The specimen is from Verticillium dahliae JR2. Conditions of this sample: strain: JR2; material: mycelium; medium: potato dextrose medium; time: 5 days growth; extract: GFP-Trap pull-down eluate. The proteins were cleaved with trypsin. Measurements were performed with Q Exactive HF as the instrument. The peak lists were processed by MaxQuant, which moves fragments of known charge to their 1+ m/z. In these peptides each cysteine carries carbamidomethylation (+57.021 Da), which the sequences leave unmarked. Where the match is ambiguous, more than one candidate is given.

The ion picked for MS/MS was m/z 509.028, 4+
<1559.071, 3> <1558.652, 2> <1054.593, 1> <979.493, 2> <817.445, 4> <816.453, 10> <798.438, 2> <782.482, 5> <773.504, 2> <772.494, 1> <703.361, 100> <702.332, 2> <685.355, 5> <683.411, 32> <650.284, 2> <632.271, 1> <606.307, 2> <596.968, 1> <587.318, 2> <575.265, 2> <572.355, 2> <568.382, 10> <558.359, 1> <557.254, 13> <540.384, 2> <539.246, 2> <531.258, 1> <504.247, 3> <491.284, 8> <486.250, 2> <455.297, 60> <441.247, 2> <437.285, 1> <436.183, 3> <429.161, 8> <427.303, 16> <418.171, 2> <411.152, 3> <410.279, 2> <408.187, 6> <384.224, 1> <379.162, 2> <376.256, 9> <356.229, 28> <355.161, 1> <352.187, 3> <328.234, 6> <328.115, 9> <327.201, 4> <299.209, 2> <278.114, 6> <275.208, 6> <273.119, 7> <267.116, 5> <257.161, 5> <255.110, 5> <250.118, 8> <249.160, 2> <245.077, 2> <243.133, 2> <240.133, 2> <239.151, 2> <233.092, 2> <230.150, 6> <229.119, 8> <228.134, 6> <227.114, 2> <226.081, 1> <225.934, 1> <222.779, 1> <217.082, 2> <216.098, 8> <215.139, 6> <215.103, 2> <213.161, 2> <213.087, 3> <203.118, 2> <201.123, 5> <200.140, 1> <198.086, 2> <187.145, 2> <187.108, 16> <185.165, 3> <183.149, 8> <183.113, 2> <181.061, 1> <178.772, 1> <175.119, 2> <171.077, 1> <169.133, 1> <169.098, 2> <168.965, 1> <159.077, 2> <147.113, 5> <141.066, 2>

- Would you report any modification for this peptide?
  No modifications to list.

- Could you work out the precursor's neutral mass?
  2032.083 Da, from (m/z − 1.00728) × 4.

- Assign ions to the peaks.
  int GT-H2O (141.066) | y1 (147.113) | int GT (159.077) | b2-NH3 (169.098) | int VI-CO (185.165) | int DV-CO (187.108) | int TN-H2O (198.086) | int ID-CO (201.123) | int PD (213.087) | int VI (213.161) | int DV (215.103) | int TN (216.098) | int DT (217.082) | int GAV (228.134) | int ID (229.119) | int TK (230.150) | b3-H2O (239.151) | b3-NH3 (240.133) | int NY-CO (250.118) | int GTN-H2O (255.110) | b3 (257.161) | int GTN (273.119) | y2 (275.208) | int NY (278.114) | int GAVV (327.201) | int PDD (328.115) | a4 (328.234) | y6^2 (352.187) | b4 (356.229) | y3 (376.256) | int TNY (379.162) | a5 (427.303) | int PDDT (429.161) | int GTNY (436.183) | b5-H2O (437.285) | b5 (455.297) | y4 (491.284) | a6 (540.384) | int PDDTK (557.254) | b6 (568.382) | y5 (606.307) | b7 (683.411) | y6-H2O (685.355) | y6 (703.361) | b8 (782.482) | y7-H2O (798.438) | y7 (816.453) | b11 (1054.593)

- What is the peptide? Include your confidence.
  1. KGAVVIDVGTNYIPDDTKK - 99%

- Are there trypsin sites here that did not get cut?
  2, on the C-terminal side of K1 and K18.

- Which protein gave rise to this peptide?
  C-1-tetrahydrofolate synthase, cytoplasmic (VDGE_01520, A0A444RVC0), residues 312 to 330; it is shared, with other genes numbering 1.

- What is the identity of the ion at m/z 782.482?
  Ion b8 is the peak at m/z 782.482: the first 8 residues (KGAVVIDV), charge 1+.